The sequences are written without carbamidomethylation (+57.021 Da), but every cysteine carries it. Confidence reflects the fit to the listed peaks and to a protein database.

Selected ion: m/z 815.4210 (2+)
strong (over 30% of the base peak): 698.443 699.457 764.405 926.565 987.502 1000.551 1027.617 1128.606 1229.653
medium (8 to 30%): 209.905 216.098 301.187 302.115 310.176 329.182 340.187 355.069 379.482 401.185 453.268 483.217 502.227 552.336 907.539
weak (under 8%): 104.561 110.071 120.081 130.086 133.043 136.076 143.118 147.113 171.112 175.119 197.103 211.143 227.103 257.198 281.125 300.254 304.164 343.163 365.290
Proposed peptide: [+27.9949]-ICVTGAGGFIASHLAK
Reliability: low, 40%
Measured neutral mass: 1628.827 Da
Explained peaks: 147.113 = y(1), 1000.551 = y(10), 1128.606 = y(12), 1229.653 = y(13), 302.115 = b(2), 401.185 = b(3), 502.227 = b(4), 130.086 = y(1)-NH3, 329.182 = int. VTGA, 110.071 = immonium H, 120.081 = immonium F, 133.043 = immonium C(cam)

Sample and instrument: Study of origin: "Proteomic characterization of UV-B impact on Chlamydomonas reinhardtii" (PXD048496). Organism(s): Chlamydomonas reinhardtii. The study examines how UV-B exposure changes the proteome of the green alga Chlamydomonas reinhardtii, with attention to photoprotection and light-harvesting complex proteins. Cells were exposed to UV-B or kept under a UV-B-blocking filter, both under dim white light, for 16 h, in three biological replicates each. Recorded for this sample: material: cells, membrane-enriched pellet; treatment: UV-B; time: 16 h; medium: High Salt Medium. Digestion protease: trypsin. The experiment used Q Exactive HF as its mass spectrometer.